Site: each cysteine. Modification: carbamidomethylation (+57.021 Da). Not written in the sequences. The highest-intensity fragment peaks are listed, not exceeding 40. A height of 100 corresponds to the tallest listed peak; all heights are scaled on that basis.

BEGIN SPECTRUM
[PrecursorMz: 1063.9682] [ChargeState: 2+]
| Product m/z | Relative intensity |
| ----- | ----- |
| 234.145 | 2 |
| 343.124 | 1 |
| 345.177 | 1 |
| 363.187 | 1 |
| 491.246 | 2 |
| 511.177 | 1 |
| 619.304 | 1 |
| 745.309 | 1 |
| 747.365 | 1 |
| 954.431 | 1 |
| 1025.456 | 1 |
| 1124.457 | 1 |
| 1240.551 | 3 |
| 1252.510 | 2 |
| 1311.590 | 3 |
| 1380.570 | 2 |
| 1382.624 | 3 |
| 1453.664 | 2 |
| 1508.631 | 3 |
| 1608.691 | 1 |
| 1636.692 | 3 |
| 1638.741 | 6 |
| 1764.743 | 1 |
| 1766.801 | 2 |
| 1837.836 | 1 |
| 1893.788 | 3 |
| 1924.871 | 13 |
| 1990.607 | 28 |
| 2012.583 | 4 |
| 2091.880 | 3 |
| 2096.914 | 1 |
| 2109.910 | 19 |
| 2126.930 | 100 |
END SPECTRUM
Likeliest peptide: none found

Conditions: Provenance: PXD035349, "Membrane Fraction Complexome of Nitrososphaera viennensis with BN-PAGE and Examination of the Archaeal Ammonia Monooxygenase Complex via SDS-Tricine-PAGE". This one is from Nitrososphaera viennensis EN76. Membrane fractions were isolated by ultracentrifugation, solubilised with DDM and separated by 3-12% BN-PAGE or 15% SDS-Tricine-PAGE. Gel bands were reduced, alkylated and digested with trypsin, chymotrypsin or GluC, then desalted on C18 StageTips. Analysis by nanoLC-MS/MS on a Q Exactive HF-X with HCD. Sample details: strain: EN76; material: membrane fraction; medium: freshwater medium with ammonium chloride and pyruvate; setting: continuous bioreactor culture; extract: n-dodecyl-beta-D-maltoside solubilised membrane proteins, gel bands. Digestion was done with trypsin. Charge deconvolution was applied to those fragments whose charge was readable.